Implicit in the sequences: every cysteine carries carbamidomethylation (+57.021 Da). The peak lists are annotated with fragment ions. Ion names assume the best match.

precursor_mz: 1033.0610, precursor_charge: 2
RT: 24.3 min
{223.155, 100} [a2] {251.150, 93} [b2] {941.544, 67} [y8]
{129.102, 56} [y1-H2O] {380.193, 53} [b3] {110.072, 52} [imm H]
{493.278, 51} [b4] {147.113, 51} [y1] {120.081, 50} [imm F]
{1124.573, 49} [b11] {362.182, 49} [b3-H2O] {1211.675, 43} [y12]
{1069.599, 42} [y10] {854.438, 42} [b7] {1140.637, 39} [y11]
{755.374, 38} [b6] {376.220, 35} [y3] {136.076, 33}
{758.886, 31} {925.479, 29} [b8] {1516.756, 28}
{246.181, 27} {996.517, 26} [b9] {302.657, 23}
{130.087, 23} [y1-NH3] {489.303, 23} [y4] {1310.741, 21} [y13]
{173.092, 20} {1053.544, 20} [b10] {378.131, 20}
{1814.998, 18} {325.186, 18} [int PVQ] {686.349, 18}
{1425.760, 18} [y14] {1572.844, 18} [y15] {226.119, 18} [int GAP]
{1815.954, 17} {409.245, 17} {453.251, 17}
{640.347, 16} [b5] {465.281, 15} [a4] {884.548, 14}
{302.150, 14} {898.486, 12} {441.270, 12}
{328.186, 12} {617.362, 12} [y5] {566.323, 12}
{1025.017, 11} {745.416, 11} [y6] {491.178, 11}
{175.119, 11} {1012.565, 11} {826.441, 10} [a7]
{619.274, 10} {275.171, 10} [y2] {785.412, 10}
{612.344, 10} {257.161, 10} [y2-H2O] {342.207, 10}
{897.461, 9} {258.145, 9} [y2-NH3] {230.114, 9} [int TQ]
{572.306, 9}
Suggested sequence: HIEIFDVAAGAPVQQITQK (99%)
Modifications: none | Elemental formula: C93H149N25O28 | Precursor mass error: +3.4 ppm | Intensity explained: 73% | Bonds covered: 16 of 18 | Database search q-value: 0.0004 | Organism: Brachypodium distachyon | Measured neutral mass: 2064.107 Da | Order taken from the database: H1-I2, P12-V13

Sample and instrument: The specimen is from Brachypodium distachyon. Sample conditions: material: leaf; health: healthy; extract: co-immunoprecipitation eluate, in-gel trypsin digest. Protease for the digest: trypsin. The instrument in this experiment was Q Exactive HF; ions were fragmented by HCD.